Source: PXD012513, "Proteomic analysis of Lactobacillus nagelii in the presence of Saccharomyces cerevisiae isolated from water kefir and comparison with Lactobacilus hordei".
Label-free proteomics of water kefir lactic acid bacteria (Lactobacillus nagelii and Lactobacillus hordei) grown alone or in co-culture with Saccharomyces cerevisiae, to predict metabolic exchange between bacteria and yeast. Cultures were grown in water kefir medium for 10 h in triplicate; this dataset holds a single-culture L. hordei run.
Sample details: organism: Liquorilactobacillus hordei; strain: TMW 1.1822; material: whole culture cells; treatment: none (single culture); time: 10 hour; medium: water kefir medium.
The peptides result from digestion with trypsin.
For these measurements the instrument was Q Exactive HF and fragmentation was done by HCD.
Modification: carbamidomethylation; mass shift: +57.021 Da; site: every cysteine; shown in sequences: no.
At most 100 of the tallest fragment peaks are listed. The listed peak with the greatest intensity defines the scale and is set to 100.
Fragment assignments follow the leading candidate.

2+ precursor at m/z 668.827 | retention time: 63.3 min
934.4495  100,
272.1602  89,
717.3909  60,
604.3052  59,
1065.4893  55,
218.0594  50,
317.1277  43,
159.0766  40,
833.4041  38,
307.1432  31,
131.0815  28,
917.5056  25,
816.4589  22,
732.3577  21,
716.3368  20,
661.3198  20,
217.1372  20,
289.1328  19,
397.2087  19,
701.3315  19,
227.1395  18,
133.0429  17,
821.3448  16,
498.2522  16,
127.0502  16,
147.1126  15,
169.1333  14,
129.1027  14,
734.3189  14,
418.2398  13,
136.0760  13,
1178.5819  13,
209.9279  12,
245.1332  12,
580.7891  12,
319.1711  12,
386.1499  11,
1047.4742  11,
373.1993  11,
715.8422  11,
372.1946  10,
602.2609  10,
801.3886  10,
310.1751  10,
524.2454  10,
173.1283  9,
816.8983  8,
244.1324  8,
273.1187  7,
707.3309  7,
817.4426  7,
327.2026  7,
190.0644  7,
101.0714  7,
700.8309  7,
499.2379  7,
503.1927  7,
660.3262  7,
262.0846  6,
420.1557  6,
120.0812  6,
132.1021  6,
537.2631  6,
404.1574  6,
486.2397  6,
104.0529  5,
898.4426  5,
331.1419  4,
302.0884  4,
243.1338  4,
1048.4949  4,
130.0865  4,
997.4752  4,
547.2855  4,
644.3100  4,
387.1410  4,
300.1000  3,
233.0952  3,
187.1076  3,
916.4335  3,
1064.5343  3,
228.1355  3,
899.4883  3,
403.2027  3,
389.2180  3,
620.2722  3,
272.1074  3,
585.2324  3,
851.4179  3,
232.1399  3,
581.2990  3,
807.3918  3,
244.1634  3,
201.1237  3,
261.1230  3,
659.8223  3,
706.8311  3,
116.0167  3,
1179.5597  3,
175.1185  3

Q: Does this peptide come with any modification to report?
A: Yes. The peptide carries the following: oxidation on M4.

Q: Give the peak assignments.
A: 175.1185 y1; 232.1399 y2; 319.1711 y3; 418.2398 y4; 547.2855 y5; 604.3052 y6; 717.3909 y7; 816.4589 y8; 917.5056 y9; 1064.5343 y10; 1178.5819 y11; 159.0766 b2; 273.1187 b3; 420.1557 b4; 620.2722 b6; 899.4883 y9-H2O; 580.7891 y11-H2O^2; 503.1927 b5-H2O; 602.2609 b6-H2O; 716.3368 b7-NH3; 131.0815 a2; 659.8223 precursor-H2O^2; 660.3262 precursor-NH3^2; 104.0529 M immonium

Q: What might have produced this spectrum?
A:
  ASNM(+15.99)TVIGEVSGR - secure, 99%